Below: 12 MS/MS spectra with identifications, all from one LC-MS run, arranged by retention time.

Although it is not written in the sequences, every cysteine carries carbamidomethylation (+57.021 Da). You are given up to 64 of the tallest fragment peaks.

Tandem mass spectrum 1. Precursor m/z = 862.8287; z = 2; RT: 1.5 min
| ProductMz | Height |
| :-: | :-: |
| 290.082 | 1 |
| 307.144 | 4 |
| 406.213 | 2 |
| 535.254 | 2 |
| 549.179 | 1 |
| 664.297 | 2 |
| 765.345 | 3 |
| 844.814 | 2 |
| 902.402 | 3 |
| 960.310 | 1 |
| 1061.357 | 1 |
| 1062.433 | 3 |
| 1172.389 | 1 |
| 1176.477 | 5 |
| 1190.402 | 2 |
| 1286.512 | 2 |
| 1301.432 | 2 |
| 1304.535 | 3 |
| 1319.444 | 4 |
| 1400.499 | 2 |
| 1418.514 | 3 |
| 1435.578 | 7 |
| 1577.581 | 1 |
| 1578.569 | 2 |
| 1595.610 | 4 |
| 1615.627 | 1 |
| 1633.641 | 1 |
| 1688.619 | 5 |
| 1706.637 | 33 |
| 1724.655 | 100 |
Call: ECMQNCHTEEVCK (0.99)
Modified residues: only the fixed ones
Bond coverage: 11 of 12
Annotation:
- b2, 290.08
- y2, 307.14
- y3, 406.21
- y4, 535.25
- b4, 549.18
- y5, 664.30
- y6, 765.35
- y7, 902.40
- b7, 960.31
- b8, 1061.36
- y8, 1062.43
- b9-H2O, 1172.39
- y9, 1176.48
- b9, 1190.40
- b10-H2O, 1301.43
- y10, 1304.54
- b10, 1319.44
- b11-H2O, 1400.50
- b11, 1418.51
- y11, 1435.58
- y12, 1595.61
- precursor, 1724.66

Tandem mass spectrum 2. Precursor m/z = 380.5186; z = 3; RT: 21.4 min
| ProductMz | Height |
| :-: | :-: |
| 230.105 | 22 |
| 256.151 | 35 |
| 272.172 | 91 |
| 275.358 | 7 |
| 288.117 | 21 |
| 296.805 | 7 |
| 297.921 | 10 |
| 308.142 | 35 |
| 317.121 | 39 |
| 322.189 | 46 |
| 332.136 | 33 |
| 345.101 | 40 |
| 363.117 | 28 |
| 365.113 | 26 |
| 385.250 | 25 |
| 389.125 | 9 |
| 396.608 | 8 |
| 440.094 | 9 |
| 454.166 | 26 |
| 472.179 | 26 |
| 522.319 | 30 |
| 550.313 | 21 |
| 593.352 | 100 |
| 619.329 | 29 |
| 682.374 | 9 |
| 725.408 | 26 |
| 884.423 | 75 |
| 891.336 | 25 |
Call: TGPCMAHIPR (0.99)
Modified residues: only the fixed ones
Bond coverage: 5 of 9
Annotation:
- y2, 272.17
- internal-AHI, 322.19
- internal-CMA, 363.12
- y3, 385.25
- y4, 522.32
- y5, 593.35
- y7, 884.42

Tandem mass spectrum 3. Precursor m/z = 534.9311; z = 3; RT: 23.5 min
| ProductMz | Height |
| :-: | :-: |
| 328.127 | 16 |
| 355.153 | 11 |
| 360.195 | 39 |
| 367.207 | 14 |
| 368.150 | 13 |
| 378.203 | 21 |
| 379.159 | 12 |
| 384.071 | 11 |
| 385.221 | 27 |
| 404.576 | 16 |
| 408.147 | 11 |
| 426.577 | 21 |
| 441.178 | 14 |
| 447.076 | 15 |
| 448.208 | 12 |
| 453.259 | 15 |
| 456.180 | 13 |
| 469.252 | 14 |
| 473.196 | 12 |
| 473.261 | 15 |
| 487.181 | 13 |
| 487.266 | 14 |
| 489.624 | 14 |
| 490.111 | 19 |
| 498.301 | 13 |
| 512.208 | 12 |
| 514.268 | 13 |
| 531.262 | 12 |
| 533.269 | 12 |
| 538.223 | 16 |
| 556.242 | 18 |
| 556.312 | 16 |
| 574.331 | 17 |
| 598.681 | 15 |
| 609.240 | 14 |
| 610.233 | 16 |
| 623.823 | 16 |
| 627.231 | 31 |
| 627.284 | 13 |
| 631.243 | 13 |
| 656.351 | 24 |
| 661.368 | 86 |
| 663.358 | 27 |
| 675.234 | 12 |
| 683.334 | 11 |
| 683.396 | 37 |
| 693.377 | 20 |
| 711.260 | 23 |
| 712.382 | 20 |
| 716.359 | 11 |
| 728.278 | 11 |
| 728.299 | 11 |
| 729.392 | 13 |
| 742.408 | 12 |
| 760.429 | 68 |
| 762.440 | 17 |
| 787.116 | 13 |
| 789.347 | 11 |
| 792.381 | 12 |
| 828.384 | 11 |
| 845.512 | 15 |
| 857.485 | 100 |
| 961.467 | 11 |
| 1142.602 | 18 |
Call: GDSPSSNTPVYITHK (0.90)
Modified residues: none
Bond coverage: 6 of 14
Annotation:
- y3-H2O, 367.21
- internal-YIT, 378.20
- y3, 385.22
- y4, 498.30
- y11 2+, 623.82
- b7-H2O, 627.23
- y5, 661.37
- y12-H2O 2+, 663.36
- b8-H2O, 728.28
- y6, 760.43
- y7, 857.49
- y10-NH3, 1142.60

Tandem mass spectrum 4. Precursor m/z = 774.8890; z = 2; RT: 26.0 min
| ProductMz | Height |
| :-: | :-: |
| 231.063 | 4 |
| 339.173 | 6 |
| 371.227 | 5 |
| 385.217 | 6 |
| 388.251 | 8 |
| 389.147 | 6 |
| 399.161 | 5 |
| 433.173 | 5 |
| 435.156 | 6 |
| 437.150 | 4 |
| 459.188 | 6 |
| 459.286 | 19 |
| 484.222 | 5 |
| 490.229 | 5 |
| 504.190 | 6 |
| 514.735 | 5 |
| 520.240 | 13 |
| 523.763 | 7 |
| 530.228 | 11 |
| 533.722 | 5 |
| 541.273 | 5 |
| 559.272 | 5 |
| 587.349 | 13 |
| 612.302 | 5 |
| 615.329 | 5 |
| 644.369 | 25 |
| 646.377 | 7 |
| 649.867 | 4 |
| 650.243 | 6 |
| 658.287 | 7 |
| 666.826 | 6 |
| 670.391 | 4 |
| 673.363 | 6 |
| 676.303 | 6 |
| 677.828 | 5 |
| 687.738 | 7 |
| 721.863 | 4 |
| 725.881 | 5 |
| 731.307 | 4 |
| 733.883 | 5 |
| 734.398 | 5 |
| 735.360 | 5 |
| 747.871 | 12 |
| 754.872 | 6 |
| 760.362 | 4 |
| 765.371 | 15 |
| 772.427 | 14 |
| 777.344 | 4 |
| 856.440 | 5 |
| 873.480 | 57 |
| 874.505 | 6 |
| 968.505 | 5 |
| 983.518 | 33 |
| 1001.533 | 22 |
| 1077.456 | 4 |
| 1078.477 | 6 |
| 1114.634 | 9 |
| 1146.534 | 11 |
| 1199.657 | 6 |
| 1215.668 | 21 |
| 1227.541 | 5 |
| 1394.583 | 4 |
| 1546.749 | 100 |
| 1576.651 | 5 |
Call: ADM[Oxidation]TLQTQGQAQLK (0.99)
Modified residues: oxidation on M3
Bond coverage: 9 of 13
Annotation:
- y3-NH3, 371.23
- y3, 388.25
- b4, 435.16
- y4, 459.29
- internal-M[Oxidation]TLQ, 490.23
- b5-H2O, 530.23
- y5, 587.35
- y6, 644.37
- b6-H2O, 658.29
- b6, 676.30
- y7, 772.43
- b7, 777.34
- y8-NH3, 856.44
- y8, 873.48
- y9-H2O, 983.52
- y9, 1001.53
- y10, 1114.63
- y11, 1215.67

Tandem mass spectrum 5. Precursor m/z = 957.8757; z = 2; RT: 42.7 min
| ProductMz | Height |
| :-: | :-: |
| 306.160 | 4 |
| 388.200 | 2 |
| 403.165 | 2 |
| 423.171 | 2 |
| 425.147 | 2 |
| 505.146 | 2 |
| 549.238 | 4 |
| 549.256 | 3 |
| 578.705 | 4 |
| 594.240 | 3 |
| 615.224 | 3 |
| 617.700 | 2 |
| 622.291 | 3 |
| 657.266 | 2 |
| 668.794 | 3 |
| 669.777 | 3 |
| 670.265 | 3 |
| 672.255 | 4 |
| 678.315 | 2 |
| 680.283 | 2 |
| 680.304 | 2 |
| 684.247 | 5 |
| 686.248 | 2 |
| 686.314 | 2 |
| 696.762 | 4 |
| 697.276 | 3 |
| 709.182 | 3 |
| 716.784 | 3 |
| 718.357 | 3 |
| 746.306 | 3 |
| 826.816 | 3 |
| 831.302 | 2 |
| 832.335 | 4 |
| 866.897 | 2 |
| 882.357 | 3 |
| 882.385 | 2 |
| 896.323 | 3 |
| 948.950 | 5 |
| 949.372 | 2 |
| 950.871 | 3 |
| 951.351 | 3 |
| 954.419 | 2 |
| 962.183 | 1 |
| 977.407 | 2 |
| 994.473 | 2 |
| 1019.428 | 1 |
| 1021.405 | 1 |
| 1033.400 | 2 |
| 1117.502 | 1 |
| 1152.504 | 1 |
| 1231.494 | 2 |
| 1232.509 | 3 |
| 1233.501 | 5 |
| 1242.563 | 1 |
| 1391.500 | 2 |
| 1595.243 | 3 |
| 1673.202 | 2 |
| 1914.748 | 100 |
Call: YTCVCPDHMAMGADMR (0.90)
Modified residues: only the fixed ones
Bond coverage: 7 of 15
Annotation:
- y2, 306.16
- b3, 425.15
- y5, 549.24
- y6, 680.28
- b5, 684.25
- y8, 882.36
- b7, 896.32
- precursor-NH3 2+, 949.37
- y9, 1019.43
- b8, 1033.40
- y11, 1231.49
- precursor, 1914.75

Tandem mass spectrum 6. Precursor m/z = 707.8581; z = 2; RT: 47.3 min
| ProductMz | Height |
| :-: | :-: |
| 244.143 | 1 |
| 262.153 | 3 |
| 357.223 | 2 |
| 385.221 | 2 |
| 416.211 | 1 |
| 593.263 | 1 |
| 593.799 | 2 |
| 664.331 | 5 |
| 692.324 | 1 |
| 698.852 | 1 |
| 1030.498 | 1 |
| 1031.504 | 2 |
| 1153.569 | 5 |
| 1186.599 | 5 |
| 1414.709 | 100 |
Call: VERPFFYVDSR (0.90)
Modified residues: none
Bond coverage: 3 of 10
Annotation:
- y2-H2O, 244.14
- y2, 262.15
- a3, 357.22
- b3, 385.22
- y9 2+, 593.80
- precursor-H2O 2+, 698.85
- y8, 1030.50
- b9, 1153.57
- y9, 1186.60
- precursor, 1414.71

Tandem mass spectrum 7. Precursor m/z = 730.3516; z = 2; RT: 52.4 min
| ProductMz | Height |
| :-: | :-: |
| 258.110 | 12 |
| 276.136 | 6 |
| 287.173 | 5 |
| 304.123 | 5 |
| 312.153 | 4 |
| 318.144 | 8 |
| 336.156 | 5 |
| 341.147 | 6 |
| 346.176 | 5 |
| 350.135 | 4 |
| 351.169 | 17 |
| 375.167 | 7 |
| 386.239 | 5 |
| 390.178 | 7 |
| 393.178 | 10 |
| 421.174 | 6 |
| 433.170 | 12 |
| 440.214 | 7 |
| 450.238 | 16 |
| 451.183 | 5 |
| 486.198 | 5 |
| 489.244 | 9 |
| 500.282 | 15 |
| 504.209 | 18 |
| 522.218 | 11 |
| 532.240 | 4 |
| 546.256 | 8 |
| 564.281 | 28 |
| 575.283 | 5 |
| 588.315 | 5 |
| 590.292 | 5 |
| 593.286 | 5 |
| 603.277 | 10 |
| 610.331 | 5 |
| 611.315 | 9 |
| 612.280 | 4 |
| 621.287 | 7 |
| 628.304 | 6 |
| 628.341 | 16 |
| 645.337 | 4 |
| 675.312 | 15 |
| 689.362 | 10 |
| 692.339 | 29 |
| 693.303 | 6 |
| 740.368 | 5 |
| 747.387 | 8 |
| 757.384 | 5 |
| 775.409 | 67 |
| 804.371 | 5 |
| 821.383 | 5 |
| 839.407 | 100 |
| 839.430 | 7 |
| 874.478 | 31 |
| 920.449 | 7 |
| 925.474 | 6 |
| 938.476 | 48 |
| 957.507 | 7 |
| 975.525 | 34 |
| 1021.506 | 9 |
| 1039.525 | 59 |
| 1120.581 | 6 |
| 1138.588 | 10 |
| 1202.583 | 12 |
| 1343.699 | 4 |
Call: ADAYTVFQNVGM[Oxidation]K (0.99)
Modified residues: oxidation on M12
Bond coverage: 8 of 12
Annotation:
- b3, 258.11
- y2-H2O, 276.14
- y3-CH4SO, 287.17
- internal-AYT-H2O, 318.14
- internal-AYT, 336.16
- internal-DAY, 350.14
- y3, 351.17
- y4-CH4SO, 386.24
- internal-FQN, 390.18
- a4, 393.18
- b4, 421.17
- y4, 450.24
- internal-DAYT, 451.18
- internal-VFQN, 489.24
- y5-CH4SO, 500.28
- b5-H2O, 504.21
- b5, 522.22
- y5, 564.28
- y10-NH3 2+, 593.29
- b6-H2O, 603.28
- b6, 621.29
- y11-H2O 2+, 628.30
- y6-CH4SO, 628.34
- y6-NH3, 675.31
- y6, 692.34
- y7-CH4SO, 775.41
- y7, 839.41
- y8-CH4SO, 874.48
- y8, 938.48
- y9-CH4SO, 975.53
- y9-H2O, 1021.51
- y9, 1039.53
- y10-CH4SO, 1138.59
- y10, 1202.58

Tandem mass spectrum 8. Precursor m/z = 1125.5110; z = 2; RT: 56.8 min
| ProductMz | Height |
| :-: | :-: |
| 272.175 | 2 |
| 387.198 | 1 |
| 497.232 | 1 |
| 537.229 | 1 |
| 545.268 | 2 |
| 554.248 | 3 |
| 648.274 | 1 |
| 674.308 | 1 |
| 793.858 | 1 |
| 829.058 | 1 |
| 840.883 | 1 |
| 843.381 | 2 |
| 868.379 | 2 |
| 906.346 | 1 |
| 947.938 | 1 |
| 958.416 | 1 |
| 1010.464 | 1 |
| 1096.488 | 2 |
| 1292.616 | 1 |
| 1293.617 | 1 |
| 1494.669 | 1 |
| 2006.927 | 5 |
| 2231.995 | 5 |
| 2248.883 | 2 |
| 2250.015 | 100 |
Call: NELGTGPSSDPVSFSTESADPR (0.90)
Modified residues: none
Bond coverage: 9 of 21
Annotation:
- y2, 272.18
- y3, 387.20
- b5-H2O, 497.23
- y5, 545.27
- y6, 674.31
- b9, 843.38
- b10, 958.42
- y10, 1096.49
- y12, 1292.62
- y12 isotope, 1293.62
- y14, 1494.67
- y20, 2006.93
- precursor, 2250.02

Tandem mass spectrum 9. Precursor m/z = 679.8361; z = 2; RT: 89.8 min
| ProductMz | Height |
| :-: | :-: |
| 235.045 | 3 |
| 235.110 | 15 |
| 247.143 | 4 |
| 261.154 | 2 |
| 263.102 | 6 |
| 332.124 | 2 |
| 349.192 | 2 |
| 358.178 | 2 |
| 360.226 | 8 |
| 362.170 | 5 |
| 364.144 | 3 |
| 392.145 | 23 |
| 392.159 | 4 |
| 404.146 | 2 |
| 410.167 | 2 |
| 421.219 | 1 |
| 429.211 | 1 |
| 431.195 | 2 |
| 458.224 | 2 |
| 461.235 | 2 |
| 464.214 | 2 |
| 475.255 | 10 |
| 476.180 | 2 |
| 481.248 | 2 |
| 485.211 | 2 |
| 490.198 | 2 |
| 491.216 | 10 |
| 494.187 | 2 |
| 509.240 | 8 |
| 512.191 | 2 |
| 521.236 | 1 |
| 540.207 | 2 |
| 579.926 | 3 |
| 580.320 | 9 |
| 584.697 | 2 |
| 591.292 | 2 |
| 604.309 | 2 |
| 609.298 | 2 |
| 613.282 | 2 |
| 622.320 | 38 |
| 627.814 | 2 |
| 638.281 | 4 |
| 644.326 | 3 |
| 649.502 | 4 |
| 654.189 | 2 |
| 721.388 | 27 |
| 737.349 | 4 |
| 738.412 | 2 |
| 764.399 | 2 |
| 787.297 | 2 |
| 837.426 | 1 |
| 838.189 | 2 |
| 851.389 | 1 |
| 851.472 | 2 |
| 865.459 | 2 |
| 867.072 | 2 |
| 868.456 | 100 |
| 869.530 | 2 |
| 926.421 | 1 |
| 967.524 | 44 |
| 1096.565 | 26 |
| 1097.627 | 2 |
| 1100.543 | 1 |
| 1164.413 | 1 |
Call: DFEVFVFDVGGK (0.99)
Modified residues: none
Bond coverage: 8 of 11
Annotation:
- a2, 235.11
- internal-VF, 247.14
- y3, 261.15
- b2, 263.10
- y4, 360.23
- internal-VFD, 362.17
- b3, 392.15
- y5-NH3, 458.22
- y5, 475.26
- b4, 491.22
- internal-FVFD, 509.24
- y6-H2O, 604.31
- y6, 622.32
- b5, 638.28
- y7, 721.39
- b6, 737.35
- y8, 868.46
- y9, 967.52
- y10, 1096.57

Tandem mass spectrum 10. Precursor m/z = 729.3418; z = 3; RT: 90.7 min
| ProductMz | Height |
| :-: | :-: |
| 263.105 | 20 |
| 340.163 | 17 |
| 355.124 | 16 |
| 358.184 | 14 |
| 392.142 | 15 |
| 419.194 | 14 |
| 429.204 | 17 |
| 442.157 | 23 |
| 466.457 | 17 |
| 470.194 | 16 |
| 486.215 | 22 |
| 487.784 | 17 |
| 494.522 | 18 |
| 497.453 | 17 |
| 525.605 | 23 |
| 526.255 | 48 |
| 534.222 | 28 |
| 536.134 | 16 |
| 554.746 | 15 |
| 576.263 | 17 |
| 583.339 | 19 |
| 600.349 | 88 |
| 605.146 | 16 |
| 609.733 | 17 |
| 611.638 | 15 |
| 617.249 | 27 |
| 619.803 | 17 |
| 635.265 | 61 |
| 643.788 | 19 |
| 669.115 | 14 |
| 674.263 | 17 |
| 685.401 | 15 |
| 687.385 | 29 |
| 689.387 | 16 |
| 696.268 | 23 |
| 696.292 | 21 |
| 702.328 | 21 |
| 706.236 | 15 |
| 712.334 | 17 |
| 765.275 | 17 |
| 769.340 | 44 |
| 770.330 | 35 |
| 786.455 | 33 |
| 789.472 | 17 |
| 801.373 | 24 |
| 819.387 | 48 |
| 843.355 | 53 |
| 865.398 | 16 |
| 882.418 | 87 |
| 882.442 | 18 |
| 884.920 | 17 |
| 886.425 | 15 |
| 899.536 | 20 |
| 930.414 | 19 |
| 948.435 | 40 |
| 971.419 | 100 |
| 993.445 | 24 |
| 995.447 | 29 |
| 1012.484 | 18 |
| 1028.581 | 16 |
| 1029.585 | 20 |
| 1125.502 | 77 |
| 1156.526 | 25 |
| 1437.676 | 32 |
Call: TAFDEAIAELDQLNEESYK (0.90)
Modified residues: none
Bond coverage: 7 of 18
Annotation:
- y4, 526.26
- y9-NH3 2+, 554.75
- b6-H2O, 617.25
- y10 2+, 619.80
- b6, 635.27
- y6, 769.34
- b8-H2O, 801.37
- b8, 819.39
- y7-NH3, 865.40
- y7, 882.42
- b9-H2O, 930.41
- b9, 948.44
- y8-NH3, 993.45
- y9, 1125.50

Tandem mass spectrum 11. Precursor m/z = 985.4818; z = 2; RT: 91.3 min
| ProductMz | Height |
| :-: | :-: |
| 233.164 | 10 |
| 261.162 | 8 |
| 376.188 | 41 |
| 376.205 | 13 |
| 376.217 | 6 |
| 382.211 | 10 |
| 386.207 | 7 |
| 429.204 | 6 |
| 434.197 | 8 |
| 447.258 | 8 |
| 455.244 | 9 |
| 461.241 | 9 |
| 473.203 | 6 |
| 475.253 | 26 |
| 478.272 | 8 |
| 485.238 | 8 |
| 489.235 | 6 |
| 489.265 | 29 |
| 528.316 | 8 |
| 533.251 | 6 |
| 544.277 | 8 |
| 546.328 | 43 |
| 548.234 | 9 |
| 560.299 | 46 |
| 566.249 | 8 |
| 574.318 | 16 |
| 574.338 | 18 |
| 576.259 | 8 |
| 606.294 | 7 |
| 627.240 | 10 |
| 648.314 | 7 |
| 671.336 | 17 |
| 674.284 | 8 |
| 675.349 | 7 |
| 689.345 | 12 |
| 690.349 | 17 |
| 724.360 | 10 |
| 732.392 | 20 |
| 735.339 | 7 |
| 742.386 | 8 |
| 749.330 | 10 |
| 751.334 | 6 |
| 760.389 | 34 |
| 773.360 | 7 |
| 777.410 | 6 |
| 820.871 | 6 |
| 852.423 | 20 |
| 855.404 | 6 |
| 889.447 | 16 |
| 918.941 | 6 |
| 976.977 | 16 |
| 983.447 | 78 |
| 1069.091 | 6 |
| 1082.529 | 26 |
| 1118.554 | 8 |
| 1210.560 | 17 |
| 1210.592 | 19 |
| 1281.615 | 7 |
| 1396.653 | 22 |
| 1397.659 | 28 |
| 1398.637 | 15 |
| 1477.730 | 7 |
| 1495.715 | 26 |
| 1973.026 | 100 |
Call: LFDVVDAQVMEYANDLK (0.98)
Modified residues: none
Bond coverage: 11 of 16
Annotation:
- a2, 233.16
- b2, 261.16
- b3, 376.19
- a4, 447.26
- internal-FDVV, 461.24
- b4, 475.25
- y4, 489.27
- y9-NH3 2+, 533.25
- a5, 546.33
- y5, 560.30
- b5, 574.32
- b6-H2O, 671.34
- b6, 689.35
- a7, 732.39
- b7-H2O, 742.39
- b7, 760.39
- y7, 852.42
- y15 2+, 855.40
- precursor-NH3 2+, 976.98
- y8, 983.45
- y9, 1082.53
- b10, 1118.55
- y10, 1210.59
- y11, 1281.62
- y12, 1396.65
- y12 isotope, 1397.66
- y13, 1495.72

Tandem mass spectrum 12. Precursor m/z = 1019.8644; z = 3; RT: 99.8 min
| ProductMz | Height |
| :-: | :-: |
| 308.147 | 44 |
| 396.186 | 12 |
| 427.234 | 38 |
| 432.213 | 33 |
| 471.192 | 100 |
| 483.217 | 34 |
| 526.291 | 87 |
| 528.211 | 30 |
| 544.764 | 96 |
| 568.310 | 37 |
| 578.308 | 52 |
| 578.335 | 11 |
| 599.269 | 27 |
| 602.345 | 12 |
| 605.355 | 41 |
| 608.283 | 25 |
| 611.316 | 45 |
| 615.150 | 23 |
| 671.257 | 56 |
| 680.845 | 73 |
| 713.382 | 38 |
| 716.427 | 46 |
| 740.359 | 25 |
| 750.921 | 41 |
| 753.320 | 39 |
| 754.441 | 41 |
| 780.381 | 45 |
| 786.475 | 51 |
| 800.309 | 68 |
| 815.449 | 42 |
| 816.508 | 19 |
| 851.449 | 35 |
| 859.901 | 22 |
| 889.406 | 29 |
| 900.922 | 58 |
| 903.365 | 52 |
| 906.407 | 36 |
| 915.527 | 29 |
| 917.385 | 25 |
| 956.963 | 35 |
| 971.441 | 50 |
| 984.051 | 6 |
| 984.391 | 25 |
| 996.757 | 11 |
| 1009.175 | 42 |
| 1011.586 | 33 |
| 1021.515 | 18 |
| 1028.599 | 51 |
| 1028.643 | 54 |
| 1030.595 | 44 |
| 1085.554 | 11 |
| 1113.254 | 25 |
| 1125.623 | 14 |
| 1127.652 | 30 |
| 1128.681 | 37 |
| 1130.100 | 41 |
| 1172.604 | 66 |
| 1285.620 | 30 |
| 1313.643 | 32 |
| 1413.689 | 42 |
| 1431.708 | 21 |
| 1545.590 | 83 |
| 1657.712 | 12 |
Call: ALQNVSTSTDAGSVVQGSDLVLEAIVENLK (0.90)
Modified residues: none
Bond coverage: 8 of 29
Annotation:
- b4, 427.23
- b5, 526.29
- y5, 602.35
- y13-NH3 2+, 713.38
- y7, 786.48
- y8, 915.53
- y9-NH3, 1011.59
- y9, 1028.60
- y10, 1127.65
- y23 2+, 1172.60
- b14-H2O, 1313.64
- b15-NH3, 1413.69

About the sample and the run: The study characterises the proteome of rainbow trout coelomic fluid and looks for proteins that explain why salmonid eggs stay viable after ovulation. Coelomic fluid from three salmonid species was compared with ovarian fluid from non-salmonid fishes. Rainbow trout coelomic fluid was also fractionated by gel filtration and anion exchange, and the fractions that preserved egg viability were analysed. Cleaved with trypsin. The spectra were recorded on timsTOF Pro.